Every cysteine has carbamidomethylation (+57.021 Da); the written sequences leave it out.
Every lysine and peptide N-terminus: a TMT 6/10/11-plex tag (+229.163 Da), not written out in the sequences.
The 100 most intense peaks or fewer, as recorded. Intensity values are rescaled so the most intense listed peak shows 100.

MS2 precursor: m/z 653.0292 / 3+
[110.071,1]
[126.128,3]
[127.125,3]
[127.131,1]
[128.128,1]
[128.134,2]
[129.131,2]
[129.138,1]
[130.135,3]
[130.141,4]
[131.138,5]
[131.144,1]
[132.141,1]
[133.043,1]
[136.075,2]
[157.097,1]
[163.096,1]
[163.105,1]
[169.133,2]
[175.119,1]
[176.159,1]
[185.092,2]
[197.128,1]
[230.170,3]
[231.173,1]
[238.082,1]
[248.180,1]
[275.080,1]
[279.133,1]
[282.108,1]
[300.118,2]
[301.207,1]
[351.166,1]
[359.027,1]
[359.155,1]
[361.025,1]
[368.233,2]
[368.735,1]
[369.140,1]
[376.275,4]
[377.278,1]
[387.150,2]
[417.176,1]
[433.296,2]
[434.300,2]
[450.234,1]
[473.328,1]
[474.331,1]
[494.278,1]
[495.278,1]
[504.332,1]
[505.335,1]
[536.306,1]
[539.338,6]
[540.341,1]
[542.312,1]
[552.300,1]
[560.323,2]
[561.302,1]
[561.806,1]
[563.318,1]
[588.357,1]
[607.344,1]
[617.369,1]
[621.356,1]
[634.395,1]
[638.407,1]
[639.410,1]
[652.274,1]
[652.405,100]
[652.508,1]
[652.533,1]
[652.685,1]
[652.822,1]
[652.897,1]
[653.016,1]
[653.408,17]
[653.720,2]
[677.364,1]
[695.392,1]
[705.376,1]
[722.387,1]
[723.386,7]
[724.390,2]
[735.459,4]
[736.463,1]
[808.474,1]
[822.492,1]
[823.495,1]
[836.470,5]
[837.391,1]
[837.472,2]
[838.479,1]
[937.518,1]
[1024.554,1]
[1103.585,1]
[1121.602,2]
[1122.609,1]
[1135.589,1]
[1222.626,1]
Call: ATGTYIPSDSPVYK - 99%
Monoisotopic mass: 1956.0610 Da | Intensity explained: 39% | Cleavages seen: 11 of 13 | Measured neutral mass: 1956.066 Da | Residues the ladder does not order: T2-T4
Assignments: 126.13 -> reporter; 127.13 -> reporter; 127.13 -> reporter; 128.13 -> reporter; 128.13 -> reporter; 129.13 -> reporter; 129.14 -> reporter; 130.14 -> reporter; 130.14 -> reporter; 131.14 -> reporter; 131.14 -> reporter; 132.14 -> reporter iso1; 136.08 -> imm. Y; 157.10 -> int. PS-CO; 169.13 -> int. PV-CO; 185.09 -> int. PS; 197.13 -> int. PV; 230.17 -> intact tag; 231.17 -> intact tag iso1; 282.11 -> int. PSD-H2O; 300.12 -> int. PSD; 301.21 -> b1; 368.23 -> y4^2; 368.74 -> y4^2 iso1; 376.28 -> y1; 377.28 -> y1 iso1; 387.15 -> int. PSDS; 539.34 -> y2; 540.34 -> y2 iso1; 542.31 -> b4-H2O; 552.30 -> y8-H2O^2; 560.32 -> b4; 561.30 -> y8^2; 561.81 -> y8^2 iso1; 638.41 -> y3; 639.41 -> y3 iso1; 695.39 -> a5; 705.38 -> b5-H2O; 723.39 -> b5; 724.39 -> b5 iso1; 735.46 -> y4; 736.46 -> y4 iso1; 808.47 -> a6; 822.49 -> y5; 823.50 -> y5 iso1; 836.47 -> b6; 837.47 -> b6 iso1; 838.48 -> b6 iso2; 937.52 -> y6; 1024.55 -> y7; 1103.59 -> y8-H2O; 1121.60 -> y8; 1122.61 -> y8 iso1; 1135.59 -> b9

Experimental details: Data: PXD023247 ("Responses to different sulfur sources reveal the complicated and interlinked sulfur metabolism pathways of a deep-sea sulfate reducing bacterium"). organism=Oceanidesulfovibrio marinus. Experimental condition: run type: fraction series; strain: CS1; material: cells. Proteins were subjected to digestion with trypsin. Run on Q Exactive Plus, fragmented with HCD.